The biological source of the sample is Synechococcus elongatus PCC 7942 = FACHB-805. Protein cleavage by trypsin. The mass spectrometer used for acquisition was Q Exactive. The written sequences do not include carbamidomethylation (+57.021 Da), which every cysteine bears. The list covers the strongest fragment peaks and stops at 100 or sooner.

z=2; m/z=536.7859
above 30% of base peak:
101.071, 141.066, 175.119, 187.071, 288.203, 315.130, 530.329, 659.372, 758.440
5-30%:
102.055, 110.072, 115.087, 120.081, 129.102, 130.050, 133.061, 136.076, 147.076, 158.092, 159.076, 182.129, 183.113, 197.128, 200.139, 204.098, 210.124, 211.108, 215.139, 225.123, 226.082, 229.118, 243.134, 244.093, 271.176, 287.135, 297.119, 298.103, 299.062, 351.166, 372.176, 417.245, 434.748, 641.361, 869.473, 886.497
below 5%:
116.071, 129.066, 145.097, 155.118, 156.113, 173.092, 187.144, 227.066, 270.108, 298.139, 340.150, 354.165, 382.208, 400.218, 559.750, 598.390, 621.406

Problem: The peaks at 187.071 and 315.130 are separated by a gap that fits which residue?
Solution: The peaks are 128.059 apart, matching glutamine (Q) with residue mass 128.059.

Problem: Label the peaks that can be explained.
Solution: 101.071 = imm. Q | 102.055 = imm. E | 158.092 = y1-NH3 | 159.076 = a2 | 175.119 = y1 | 187.071 = b2 | 211.108 = internal VE-H2O | 215.139 = internal EL-CO | 225.123 = internal EL-H2O | 229.118 = internal VE | 243.134 = internal EL | 244.093 = internal DQ | 271.176 = y2-NH3 | 287.135 = a3 | 288.203 = y2 | 297.119 = b3-H2O | 298.103 = b3-NH3 | 315.130 = b3 | 354.165 = internal ELE-H2O | 372.176 = internal ELE | 400.218 = y3-NH3 | 417.245 = y3 | 434.748 = y7-H2O(2+) | 530.329 = y4 | 641.361 = y5-H2O | 659.372 = y5 | 758.440 = y6 | 869.473 = y7-NH3 | 886.497 = y7

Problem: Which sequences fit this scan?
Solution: ADQVELEIR
P(correct): 0.99